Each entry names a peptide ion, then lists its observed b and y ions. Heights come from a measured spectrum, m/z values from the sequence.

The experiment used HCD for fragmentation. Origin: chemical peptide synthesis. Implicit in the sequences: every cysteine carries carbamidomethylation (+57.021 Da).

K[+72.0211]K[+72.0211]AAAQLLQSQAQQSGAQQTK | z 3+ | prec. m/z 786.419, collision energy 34
BEGIN PEAKS
147.113:35 <y1>
201.123:8 <b2^2>
248.160:30 <y2>
371.708:26 <b6^2>
376.219:29 <y3>
401.239:29 <b2>
428.250:33 <b7^2>
472.277:29 <b3>
484.792:18 <b8^2>
504.278:16 <y4>
543.314:22 <b4>
575.315:8 <y5>
614.351:29 <b5>
632.336:31 <y6>
719.368:61 <y7>
742.409:100 <b6>
847.427:30 <y8>
855.493:96 <b7>
968.578:23 <b8>
975.485:22 <y9>
1046.522:50 <y10>
1261.613:34 <y12>
1389.672:16 <y13>
END PEAKS

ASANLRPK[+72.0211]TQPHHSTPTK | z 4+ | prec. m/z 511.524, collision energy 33
BEGIN PEAKS
147.113:55 <y1>
159.076:50 <b2>
345.213:64 <y3>
452.735:52 <y8^2>
567.313:43 <y14^3>
605.327:54 <y15^3>
629.006:92 <y16^3>
658.017:100 <y17^3>
670.352:44 <y6>
904.464:47 <y8>
END PEAKS

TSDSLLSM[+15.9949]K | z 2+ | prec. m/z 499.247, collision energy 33
BEGIN PEAKS
147.113:100 <y1>
189.087:65 <b2>
294.148:20 <y2>
304.114:13 <b3>
381.180:54 <y3>
391.146:6 <b4>
494.264:44 <y4>
504.230:4 <b5>
607.348:18 <y5>
694.380:33 <y6>
704.346:5 <b7>
809.407:97 <y7>
851.382:5 <b8>
896.439:39 <y8>
END PEAKS

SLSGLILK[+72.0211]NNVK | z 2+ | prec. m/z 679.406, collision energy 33
BEGIN PEAKS
147.113:13 <y1>
201.123:44 <b2>
246.181:5 <y2>
288.155:6 <b3>
345.177:14 <b4>
360.224:10 <y3>
394.237:3 <y6^2>
450.779:3 <y7^2>
458.261:12 <b5>
474.267:35 <y4>
571.345:6 <b6>
674.383:56 <y5>
684.429:2 <b7>
787.467:100 <y6>
900.551:70 <y7>
1013.635:10 <y8>
1070.657:21 <y9>
1157.689:47 <y10>
END PEAKS